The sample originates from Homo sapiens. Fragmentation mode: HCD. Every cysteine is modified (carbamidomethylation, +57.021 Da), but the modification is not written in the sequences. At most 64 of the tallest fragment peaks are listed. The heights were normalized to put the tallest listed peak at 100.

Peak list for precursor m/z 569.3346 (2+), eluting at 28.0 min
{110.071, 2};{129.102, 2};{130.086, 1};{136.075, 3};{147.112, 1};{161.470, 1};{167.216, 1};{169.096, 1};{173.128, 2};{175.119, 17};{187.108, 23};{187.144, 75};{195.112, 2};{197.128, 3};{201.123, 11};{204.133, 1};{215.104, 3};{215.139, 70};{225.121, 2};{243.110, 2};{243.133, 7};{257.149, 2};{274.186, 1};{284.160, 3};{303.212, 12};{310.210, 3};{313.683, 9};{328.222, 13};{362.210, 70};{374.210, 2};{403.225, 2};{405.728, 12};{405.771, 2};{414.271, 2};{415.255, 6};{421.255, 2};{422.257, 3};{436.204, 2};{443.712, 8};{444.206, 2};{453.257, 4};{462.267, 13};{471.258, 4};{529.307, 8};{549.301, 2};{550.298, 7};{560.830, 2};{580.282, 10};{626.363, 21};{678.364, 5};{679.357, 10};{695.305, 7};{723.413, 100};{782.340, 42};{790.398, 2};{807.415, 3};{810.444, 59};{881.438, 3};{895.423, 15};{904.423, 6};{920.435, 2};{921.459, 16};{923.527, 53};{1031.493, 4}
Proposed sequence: TILSPPPEKR
Probability correct: 0.99
Modified residues: none | Formula: C51H88N14O15 | Calculated monoisotopic mass: 1136.6554 Da | Matched intensity: 72% | Bonds covered: 7 of 9 | Source protein: Core histone macro-H2A.2 (MACROH2A2, Q9P0M6) | Neutral mass: 1136.655 Da
Peak annotations:
{110.071, 2} [?];{129.102, 2} [?];{130.086, 1} [?];{136.075, 3} [?];{147.112, 1} [?];{161.470, 1} [?];{167.216, 1} [?];{169.096, 1} [?];{173.128, 2} [internal LS-CO];{175.119, 17} [y1];{187.108, 23} [?];{187.144, 75} [a2];{195.112, 2} [internal PP];{197.128, 3} [b2-H2O];{201.123, 11} [internal LS];{204.133, 1} [?];{215.104, 3} [?];{215.139, 70} [b2];{225.121, 2} [?];{243.110, 2} [?];{243.133, 7} [?];{257.149, 2} [?];{274.186, 1} [?];{284.160, 3} [?];{303.212, 12} [y2];{310.210, 3} [b3-H2O];{313.683, 9} [y5(2+)];{328.222, 13} [b3];{362.210, 70} [y6(2+)];{374.210, 2} [?];{403.225, 2} [?];{405.728, 12} [y7(2+)];{405.771, 2} [?];{414.271, 2} [?];{415.255, 6} [b4];{421.255, 2} [?];{422.257, 3} [?];{436.204, 2} [?];{443.712, 8} [?];{444.206, 2} [?];{453.257, 4} [y8-H2O(2+)];{462.267, 13} [y8(2+)];{471.258, 4} [?];{529.307, 8} [y4];{549.301, 2} [internal PPPEK];{550.298, 7} [?];{560.830, 2} [?];{580.282, 10} [?];{626.363, 21} [y5];{678.364, 5} [?];{679.357, 10} [?];{695.305, 7} [?];{723.413, 100} [y6];{782.340, 42} [?];{790.398, 2} [?];{807.415, 3} [?];{810.444, 59} [y7];{881.438, 3} [?];{895.423, 15} [?];{904.423, 6} [?];{920.435, 2} [?];{921.459, 16} [?];{923.527, 53} [y8];{1031.493, 4} [?]